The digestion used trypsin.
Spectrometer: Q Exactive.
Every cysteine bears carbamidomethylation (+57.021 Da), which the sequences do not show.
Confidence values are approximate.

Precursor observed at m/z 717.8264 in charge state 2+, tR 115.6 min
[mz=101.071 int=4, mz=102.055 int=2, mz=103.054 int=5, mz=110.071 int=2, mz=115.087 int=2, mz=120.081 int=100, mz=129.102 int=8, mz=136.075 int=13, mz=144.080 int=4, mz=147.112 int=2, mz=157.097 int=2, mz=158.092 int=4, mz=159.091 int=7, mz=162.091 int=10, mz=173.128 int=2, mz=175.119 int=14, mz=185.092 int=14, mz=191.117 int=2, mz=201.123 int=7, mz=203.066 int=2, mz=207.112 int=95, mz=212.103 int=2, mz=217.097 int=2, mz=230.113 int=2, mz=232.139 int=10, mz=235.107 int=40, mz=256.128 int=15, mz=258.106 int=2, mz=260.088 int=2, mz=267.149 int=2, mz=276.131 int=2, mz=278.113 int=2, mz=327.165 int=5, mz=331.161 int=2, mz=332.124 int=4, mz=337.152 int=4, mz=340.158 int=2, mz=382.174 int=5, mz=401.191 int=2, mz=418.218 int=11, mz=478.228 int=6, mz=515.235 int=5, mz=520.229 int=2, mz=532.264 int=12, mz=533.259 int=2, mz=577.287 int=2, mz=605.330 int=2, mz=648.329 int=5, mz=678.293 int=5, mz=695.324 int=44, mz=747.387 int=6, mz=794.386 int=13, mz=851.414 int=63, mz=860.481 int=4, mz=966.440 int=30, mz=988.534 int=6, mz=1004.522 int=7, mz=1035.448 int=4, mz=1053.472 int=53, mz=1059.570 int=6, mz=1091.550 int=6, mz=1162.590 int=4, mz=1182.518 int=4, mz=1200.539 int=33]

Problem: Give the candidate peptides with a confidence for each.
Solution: {"SFFSDGVYNWGR": "99%"}

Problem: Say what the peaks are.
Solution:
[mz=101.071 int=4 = ?, mz=102.055 int=2 = ?, mz=103.054 int=5 = ?, mz=110.071 int=2 = ?, mz=115.087 int=2 = ?, mz=120.081 int=100 = immonium F, mz=129.102 int=8 = internal-GV-CO, mz=136.075 int=13 = immonium Y, mz=144.080 int=4 = ?, mz=147.112 int=2 = ?, mz=157.097 int=2 = internal-GV, mz=158.092 int=4 = y1-NH3, mz=159.091 int=7 = immonium W, mz=162.091 int=10 = ?, mz=173.128 int=2 = ?, mz=175.119 int=14 = y1, mz=185.092 int=14 = ?, mz=191.117 int=2 = ?, mz=201.123 int=7 = ?, mz=203.066 int=2 = internal-SD, mz=207.112 int=95 = a2, mz=212.103 int=2 = ?, mz=217.097 int=2 = b2-H2O, mz=230.113 int=2 = ?, mz=232.139 int=10 = y2, mz=235.107 int=40 = b2, mz=256.128 int=15 = ?, mz=258.106 int=2 = ?, mz=260.088 int=2 = internal-SDG, mz=267.149 int=2 = ?, mz=276.131 int=2 = ?, mz=278.113 int=2 = internal-YN, mz=327.165 int=5 = ?, mz=331.161 int=2 = ?, mz=332.124 int=4 = ?, mz=337.152 int=4 = ?, mz=340.158 int=2 = ?, mz=382.174 int=5 = b3, mz=401.191 int=2 = y3-NH3, mz=418.218 int=11 = y3, mz=478.228 int=6 = ?, mz=515.235 int=5 = y4-NH3, mz=520.229 int=2 = ?, mz=532.264 int=12 = y4, mz=533.259 int=2 = ?, mz=577.287 int=2 = ?, mz=605.330 int=2 = ?, mz=648.329 int=5 = ?, mz=678.293 int=5 = y5-NH3, mz=695.324 int=44 = y5, mz=747.387 int=6 = ?, mz=794.386 int=13 = y6, mz=851.414 int=63 = y7, mz=860.481 int=4 = ?, mz=966.440 int=30 = y8, mz=988.534 int=6 = ?, mz=1004.522 int=7 = ?, mz=1035.448 int=4 = ?, mz=1053.472 int=53 = y9, mz=1059.570 int=6 = ?, mz=1091.550 int=6 = ?, mz=1162.590 int=4 = ?, mz=1182.518 int=4 = ?, mz=1200.539 int=33 = y10]

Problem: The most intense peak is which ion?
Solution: Identity of m/z 120.081: immonium F - the immonium ion of phenylalanine.

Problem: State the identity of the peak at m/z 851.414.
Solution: That's y7 at m/z 851.414, in other words the last 7 residues (GVYNWGR), charge 1+.